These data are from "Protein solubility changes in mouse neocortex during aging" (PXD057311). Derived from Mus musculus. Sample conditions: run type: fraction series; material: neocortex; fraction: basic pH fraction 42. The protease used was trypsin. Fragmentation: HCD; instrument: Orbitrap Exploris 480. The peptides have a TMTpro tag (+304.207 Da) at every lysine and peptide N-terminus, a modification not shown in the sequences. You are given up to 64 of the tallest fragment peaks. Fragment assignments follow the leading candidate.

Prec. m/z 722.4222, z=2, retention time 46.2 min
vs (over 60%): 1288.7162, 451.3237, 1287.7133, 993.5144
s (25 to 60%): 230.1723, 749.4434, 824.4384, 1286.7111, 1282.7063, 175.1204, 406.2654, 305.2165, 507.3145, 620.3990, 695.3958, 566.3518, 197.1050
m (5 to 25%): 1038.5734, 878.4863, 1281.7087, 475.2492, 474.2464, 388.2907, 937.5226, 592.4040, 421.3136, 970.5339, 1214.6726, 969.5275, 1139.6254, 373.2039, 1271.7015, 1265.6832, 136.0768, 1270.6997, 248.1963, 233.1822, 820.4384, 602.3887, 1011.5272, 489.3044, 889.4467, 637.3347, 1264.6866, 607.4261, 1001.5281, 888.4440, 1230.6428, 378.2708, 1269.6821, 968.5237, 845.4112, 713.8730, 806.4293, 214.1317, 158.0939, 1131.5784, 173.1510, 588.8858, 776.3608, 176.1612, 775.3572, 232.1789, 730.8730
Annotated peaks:
  451.32 y1
  566.35 y2
  695.40 y3
  824.44 y4
  937.52 y5
  1038.57 y6
  406.27 b1
  507.31 b2
  620.40 b3
  749.44 b4
  878.49 b5
  993.51 b6
  806.43 y4-H2O
  489.30 b2-H2O
  602.39 b3-H2O
  378.27 a1
  592.40 a3
  305.22 tag ion
Candidates:
* TTIEEDK (0.99)
Mods: only the fixed ones | Elemental formula: C50[13C]14H108N10[15N]4O22 | Theoretical neutral mass: 1442.8114 Da | Matched intensity: 42% | Bonds covered: 6 of 6 | Protein: Actin-histidine N-methyltransferase (Setd3, Q91WC0) | Observed mass: 1442.830 Da | Order taken from the database: none